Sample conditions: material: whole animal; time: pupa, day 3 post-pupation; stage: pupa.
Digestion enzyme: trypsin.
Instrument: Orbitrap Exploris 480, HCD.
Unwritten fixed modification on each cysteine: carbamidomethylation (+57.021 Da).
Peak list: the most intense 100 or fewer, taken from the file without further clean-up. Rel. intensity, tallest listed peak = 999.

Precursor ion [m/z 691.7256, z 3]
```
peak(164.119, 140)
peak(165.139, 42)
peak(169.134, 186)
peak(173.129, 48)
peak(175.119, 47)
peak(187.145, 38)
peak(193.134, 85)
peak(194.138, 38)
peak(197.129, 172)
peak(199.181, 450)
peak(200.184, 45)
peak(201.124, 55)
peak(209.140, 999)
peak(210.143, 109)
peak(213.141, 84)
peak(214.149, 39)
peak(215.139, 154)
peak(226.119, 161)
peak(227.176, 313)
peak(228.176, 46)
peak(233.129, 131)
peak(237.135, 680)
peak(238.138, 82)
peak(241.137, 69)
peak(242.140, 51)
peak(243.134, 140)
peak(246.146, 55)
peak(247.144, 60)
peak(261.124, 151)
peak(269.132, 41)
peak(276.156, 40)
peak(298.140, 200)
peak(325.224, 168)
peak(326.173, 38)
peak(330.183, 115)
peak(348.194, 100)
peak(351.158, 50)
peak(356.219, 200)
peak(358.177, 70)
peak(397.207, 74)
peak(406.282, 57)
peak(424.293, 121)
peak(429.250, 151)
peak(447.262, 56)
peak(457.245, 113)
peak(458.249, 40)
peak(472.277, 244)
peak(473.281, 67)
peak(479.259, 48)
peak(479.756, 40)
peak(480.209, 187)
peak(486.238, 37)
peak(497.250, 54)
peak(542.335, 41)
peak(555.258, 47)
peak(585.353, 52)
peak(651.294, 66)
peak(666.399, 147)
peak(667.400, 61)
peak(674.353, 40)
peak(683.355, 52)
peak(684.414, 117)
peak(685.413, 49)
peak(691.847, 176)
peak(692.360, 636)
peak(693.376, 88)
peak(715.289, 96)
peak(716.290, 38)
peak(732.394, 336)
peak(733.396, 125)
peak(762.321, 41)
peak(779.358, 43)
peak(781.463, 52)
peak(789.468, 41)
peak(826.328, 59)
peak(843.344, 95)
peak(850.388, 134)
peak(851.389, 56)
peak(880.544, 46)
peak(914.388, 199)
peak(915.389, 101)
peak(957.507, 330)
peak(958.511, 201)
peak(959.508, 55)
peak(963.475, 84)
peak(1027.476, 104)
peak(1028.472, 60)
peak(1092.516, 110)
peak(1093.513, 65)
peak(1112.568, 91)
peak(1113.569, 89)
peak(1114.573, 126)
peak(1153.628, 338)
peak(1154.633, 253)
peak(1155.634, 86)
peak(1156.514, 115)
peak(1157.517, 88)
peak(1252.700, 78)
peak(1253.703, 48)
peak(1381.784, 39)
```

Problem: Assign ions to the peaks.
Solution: 276.156 (y2) | 472.277 (y4) | 732.394 (y6) | 957.507 (y8) | 479.259 (y8 2+) | 1153.628 (y10) | 1252.700 (y11) | 237.135 (b2) | 497.250 (b4) | 693.376 (b6) | 209.140 (a2) | 325.224 (internal-PVK) | 326.173 (internal-PVE) | 358.177 (internal-PYP) | 424.293 (internal-PVKV) | 457.245 (internal-VPYP) | 486.238 (internal-PQPY) | 684.414 (internal-PYPVKV) | 210.143 (a2 M+1) | 238.138 (b2 M+1) | 458.249 (internal-VPYP M+1) | 473.281 (y4 M+1) | 479.756 (y8 2+ M+1) | 685.413 (internal-PYPVKV M+1) | 733.396 (y6 M+1) | 958.511 (y8 M+1) | 959.508 (y8 M+2) | 1154.633 (y10 M+1) | 1155.634 (y10 M+2) | 1253.703 (y11 M+1)

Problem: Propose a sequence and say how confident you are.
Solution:
  HVPYPVKVPVPQPYPVEK (confident, 99%)

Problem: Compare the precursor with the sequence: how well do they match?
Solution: The m/z should be 691.7226 in theory, so the error is +4.4 ppm.

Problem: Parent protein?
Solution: Putative cuticle protein (BmorCPG13, C0H6E0), residues 184 to 201.

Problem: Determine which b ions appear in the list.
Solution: b2, b4 and b6.